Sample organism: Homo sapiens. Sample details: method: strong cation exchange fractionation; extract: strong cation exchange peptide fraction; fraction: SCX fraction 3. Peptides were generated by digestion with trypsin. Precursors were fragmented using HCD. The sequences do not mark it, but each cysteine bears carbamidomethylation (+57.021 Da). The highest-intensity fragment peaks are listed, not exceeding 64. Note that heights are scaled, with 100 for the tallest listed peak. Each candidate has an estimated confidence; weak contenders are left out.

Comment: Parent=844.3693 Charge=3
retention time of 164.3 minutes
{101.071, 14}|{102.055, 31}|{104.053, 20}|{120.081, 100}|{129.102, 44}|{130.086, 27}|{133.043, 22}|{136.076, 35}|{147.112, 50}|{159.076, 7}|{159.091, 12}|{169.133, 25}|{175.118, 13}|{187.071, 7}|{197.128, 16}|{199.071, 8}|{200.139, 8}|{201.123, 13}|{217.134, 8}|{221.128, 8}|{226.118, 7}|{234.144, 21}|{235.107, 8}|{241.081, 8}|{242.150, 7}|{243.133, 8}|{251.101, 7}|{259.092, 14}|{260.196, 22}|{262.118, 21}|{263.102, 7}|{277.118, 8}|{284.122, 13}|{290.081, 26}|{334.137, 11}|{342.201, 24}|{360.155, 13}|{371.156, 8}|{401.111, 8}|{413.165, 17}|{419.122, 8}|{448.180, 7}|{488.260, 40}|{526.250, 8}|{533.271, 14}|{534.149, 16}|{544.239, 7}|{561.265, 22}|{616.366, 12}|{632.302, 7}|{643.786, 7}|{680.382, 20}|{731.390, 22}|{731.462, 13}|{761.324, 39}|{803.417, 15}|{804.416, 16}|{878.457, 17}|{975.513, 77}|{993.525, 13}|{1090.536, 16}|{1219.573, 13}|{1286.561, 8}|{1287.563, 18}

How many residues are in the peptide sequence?
The peptide is 21 residues long.

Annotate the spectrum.
147.112 (y1+ +K), 260.196 (y2+ +L), 616.366 (y5+ +NLE), 731.390 (y6+ +D), 878.457 (y7+ +F), 975.513 (y8+ +P), 488.260 (y8++), 1090.536 (y9+ +D), 1219.573 (y10+ +E), 187.071 (b2+ +AD), 334.137 (b3+ +F), 448.180 (b4+ +N), 561.265 (b5+ +L), 632.302 (b6+ +A), 129.102 (y1-H2O+), 130.086 (y1-NH3+), 544.239 (b5-NH3+), 159.076 (a2+), 533.271 (a5+), 235.107 (int. DF-CO), 241.081 (int. EE-H2O), 243.133 (int. LE), 259.092 (int. EE), 262.118 (int. FN), 263.102 (int. DF), 277.118 (int. FE), 290.081 (int. EC), 360.155 (int. DPF), 401.111 (int. ECE-H2O), 419.122 (int. ECE), 534.149 (int. CEED), 102.055 (E immonium), 120.081 (F immonium), 133.043 (C(cam) immonium)

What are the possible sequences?
ADFNLADFECEEDPFDNLELK (0.99)

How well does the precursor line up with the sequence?
The m/z should be 844.3688 in theory, so the error is +0.6 ppm.

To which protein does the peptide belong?
Ubiquitin-associated protein 1 (UBAP1, Q9NZ09), residues 152 to 172.